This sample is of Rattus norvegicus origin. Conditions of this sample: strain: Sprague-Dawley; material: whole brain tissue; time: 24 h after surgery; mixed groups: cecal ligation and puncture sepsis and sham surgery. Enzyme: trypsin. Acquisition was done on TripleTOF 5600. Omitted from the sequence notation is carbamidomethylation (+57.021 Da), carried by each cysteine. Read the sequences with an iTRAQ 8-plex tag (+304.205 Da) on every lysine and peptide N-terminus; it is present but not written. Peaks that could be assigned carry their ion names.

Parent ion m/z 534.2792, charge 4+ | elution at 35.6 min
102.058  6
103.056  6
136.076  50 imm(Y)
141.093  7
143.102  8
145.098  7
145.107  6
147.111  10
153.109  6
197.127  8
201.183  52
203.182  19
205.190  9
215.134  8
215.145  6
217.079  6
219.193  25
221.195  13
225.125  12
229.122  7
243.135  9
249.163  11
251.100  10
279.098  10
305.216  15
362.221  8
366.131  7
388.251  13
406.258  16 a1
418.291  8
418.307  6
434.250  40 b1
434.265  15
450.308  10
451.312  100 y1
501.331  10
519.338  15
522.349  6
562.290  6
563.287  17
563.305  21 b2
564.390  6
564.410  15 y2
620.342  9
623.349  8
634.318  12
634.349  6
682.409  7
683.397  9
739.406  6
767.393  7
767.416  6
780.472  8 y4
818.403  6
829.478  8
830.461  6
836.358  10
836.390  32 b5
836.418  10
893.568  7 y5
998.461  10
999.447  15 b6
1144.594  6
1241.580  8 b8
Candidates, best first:
1. EEASDYLELDTIK | 0.99
Calculated mass: 2133.1303 Da; Explained intensity: 37%; Bonds covered: 8 of 12; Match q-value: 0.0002; Protein: Endoplasmin (Hsp90b1, Q66HD0); Order not fixed by the main ion series: A3-D5, L7-E8, D10-T11